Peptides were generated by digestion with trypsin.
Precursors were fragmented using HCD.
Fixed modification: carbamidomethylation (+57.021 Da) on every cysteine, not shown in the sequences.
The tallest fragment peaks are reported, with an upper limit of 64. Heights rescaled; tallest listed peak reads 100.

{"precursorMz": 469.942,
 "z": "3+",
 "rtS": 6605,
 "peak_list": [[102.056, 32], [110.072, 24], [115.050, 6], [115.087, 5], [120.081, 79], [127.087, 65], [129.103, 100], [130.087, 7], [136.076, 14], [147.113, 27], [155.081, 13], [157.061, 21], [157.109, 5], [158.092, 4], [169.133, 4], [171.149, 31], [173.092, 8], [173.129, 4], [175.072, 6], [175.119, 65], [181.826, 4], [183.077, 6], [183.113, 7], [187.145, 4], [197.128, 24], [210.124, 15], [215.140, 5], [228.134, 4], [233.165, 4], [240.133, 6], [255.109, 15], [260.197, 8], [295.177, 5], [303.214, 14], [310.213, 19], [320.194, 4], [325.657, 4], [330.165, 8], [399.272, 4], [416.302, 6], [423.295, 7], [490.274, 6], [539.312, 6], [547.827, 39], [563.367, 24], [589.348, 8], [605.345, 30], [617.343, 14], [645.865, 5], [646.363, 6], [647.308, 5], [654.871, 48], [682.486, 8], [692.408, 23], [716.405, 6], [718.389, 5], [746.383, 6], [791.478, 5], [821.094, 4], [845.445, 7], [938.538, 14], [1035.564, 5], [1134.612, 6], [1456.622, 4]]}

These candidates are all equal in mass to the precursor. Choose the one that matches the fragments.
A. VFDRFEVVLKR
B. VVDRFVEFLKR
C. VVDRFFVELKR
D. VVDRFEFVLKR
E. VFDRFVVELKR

It is B, VVDRFVEFLKR. Matched b and y ions: 5 for A, 13 for B, 9 for C, 10 for D and 5 for E.

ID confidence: secure, 99%
Ions assigned:
immonium E 102.056
immonium F 120.081
y1-H2O 157.109
y1-NH3 158.092
a2 171.149
y1 175.119
y2 303.214
y3-NH3 399.272
y3 416.302
y8-NH3 2+ 539.312
y8 2+ 547.827
y4 563.367
a5 589.348
y9 2+ 605.345
b5 617.343
y10-H2O 2+ 645.865
y10-NH3 2+ 646.363
y10 2+ 654.871
y5 692.408
b6 716.405
y6 791.478
b7 845.445
y7 938.538